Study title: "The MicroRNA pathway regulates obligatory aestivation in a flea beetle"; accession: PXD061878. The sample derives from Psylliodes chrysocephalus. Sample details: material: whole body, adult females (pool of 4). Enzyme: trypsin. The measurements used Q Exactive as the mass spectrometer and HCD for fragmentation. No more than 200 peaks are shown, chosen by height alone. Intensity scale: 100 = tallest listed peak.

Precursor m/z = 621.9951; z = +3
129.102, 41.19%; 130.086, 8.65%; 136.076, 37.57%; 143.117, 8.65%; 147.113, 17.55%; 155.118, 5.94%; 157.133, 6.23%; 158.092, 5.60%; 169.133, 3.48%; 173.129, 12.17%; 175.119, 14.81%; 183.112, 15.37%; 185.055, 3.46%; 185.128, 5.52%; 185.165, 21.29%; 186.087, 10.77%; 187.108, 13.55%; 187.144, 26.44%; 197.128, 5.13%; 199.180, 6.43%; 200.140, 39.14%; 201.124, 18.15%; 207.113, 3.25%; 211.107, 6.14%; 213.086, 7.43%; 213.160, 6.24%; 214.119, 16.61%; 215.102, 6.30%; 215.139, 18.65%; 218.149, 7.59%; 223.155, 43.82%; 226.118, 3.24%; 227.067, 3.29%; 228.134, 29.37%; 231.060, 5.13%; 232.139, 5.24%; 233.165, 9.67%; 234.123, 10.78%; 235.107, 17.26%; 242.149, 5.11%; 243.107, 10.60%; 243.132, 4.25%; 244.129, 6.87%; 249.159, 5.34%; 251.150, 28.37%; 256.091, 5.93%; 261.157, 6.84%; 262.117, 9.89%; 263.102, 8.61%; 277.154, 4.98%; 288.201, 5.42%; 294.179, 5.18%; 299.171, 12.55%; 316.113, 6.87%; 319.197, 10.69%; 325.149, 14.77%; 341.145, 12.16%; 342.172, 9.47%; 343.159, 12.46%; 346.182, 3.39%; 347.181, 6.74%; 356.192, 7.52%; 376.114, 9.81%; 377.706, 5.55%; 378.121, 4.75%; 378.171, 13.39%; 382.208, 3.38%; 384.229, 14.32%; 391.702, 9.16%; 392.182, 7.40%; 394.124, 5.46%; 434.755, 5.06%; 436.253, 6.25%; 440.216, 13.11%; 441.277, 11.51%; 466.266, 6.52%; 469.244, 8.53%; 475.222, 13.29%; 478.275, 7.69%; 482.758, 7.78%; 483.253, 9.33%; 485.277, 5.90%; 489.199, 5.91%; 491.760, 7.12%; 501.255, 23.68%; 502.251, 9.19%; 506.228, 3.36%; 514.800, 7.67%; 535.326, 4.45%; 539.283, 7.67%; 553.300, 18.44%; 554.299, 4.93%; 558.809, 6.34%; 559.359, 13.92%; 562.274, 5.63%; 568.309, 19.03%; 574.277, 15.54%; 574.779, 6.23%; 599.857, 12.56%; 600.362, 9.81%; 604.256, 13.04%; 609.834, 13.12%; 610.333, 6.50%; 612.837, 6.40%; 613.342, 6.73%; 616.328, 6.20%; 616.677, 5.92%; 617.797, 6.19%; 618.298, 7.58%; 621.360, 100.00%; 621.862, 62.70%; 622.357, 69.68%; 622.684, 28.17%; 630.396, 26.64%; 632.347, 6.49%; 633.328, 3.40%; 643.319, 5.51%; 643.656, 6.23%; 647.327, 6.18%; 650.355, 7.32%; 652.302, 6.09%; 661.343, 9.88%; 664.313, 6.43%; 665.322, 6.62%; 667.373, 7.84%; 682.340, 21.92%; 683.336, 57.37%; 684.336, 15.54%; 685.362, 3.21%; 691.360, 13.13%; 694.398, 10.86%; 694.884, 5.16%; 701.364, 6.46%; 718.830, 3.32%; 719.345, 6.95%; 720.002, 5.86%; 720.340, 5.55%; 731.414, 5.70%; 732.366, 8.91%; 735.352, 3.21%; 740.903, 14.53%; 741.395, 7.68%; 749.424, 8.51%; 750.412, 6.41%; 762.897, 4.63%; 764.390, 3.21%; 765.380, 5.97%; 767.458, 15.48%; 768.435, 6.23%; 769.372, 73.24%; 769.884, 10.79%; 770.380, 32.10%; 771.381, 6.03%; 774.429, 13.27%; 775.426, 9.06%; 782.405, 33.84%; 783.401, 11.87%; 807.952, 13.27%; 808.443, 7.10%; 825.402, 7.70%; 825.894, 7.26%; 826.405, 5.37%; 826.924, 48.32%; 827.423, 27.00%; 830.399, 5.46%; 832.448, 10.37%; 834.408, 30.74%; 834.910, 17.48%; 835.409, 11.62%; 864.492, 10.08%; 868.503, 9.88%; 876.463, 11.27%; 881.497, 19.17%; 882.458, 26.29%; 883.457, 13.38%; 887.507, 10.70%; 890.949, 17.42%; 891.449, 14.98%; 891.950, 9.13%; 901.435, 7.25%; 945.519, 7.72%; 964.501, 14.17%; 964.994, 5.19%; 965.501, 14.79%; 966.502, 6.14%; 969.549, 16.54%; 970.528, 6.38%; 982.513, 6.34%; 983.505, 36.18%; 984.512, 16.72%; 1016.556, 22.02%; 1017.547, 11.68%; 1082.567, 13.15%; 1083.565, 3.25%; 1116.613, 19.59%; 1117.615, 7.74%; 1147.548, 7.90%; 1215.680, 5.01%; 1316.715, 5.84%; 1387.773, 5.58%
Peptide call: DVKPNEVVTLSESFTAK (near certain, 99%)
PTMs: none
Molecular formula: C82H134N20O29
Calculated monoisotopic mass: 1862.9626 Da
Mass error: +0.5 ppm
Intensity explained: 28%
Cleavages seen: 12 of 16
From protein: Transglutaminase-like domain-containing protein (PSYICH_LOCUS9563, A0A9P0CZB0)
Position in protein: 663-679
Taxon: Psylliodes chrysocephalus
Measured neutral mass: 1862.963 Da
Peaks accounted for:
m/z 129.102: y1-18
m/z 130.086: y1-17
m/z 147.113: y1
m/z 187.108: a2
m/z 200.140: y2-18
m/z 201.124: y2-17
m/z 215.102: b2
m/z 218.149: y2
m/z 277.154: y5^2
m/z 319.197: y3
m/z 325.149: internal NEV-18
m/z 341.145: internal PNE
m/z 342.172: b6^2
m/z 343.159: internal NEV
m/z 391.702: b7^2
m/z 440.216: internal PNEV
m/z 466.266: y4
m/z 469.244: internal KPNE
m/z 482.758: b9-18^2
m/z 483.253: b9-17^2
m/z 491.760: b9^2
m/z 539.283: internal PNEVV
m/z 553.300: y5
m/z 554.299: y5+i
m/z 665.322: b6-18
m/z 682.340: y6
m/z 683.336: b6
m/z 684.336: b6+i
m/z 764.390: b7-18
m/z 765.380: b7-17
m/z 769.372: y7
m/z 770.380: y7+i
m/z 771.381: y7+2i
m/z 782.405: b7
m/z 882.458: y8
m/z 883.457: y8+i
m/z 964.501: b9-18
m/z 965.501: b9-17
m/z 966.502: b9-17+i
m/z 982.513: b9
m/z 983.505: y9
m/z 984.512: y9+i
m/z 1082.567: y10
m/z 1083.565: y10+i
Looks chimeric with: HINIATVFTTHATLLGR (3+), giving y1 175.119, y2 232.139, b2 251.150, b4 478.275, y5 559.359, y6 630.396, y7 767.458, y8 868.503, y9 969.549, y10 1116.613, y11 1215.680, y13 1387.773